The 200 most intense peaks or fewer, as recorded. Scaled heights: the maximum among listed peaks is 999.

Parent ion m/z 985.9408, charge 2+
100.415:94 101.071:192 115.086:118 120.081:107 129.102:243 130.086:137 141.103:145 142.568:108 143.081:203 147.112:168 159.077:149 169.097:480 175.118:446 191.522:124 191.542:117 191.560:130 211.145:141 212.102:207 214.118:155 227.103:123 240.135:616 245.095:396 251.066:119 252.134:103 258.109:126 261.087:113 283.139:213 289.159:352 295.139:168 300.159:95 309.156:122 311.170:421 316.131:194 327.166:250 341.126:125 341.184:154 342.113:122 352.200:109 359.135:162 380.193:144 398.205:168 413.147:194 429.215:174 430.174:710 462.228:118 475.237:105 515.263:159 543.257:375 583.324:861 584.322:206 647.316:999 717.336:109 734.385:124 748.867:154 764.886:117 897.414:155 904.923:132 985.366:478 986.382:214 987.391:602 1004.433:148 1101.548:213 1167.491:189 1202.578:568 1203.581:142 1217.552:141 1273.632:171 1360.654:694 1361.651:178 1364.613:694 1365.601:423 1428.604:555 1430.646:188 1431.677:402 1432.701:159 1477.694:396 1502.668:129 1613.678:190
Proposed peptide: NPM[Oxidation]AIFNYQNDPEVM[Oxidation]R
Estimated confidence: confident, 99%
Mods: oxidation on M3 and oxidation on M15
Formula: C84H127N23O28S2
Monoisotopic mass: 1969.8662 Da
Mass error: +0.4 ppm
Backbone bonds with an ion: 7 of 15
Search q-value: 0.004
Annotation:
  101.071 immonium Q
  120.081 immonium F
  175.118 y1
  212.102 b2
  295.139 b3-CH4SO
  316.131 internal-PM[Oxidation]A
  341.126 b3-H2O
  342.113 b3-NH3
  359.135 b3
  413.147 b4-NH3
  429.215 internal-PM[Oxidation]AI
  430.174 b4
  515.263 a5
  543.257 b5
  647.316 y5
  1004.433 y8
  1217.552 y10-CH4SO
  1364.613 y11-CH4SO
  1428.604 y11
  1477.694 y12-CH4SO

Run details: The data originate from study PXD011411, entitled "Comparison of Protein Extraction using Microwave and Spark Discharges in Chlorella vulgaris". Biological source: Chlorella vulgaris. Sample details: material: whole cells; treatment: spark discharge; extract: pellet; time: directly processed. enzyme=trypsin. Setup: Q Exactive, HCD.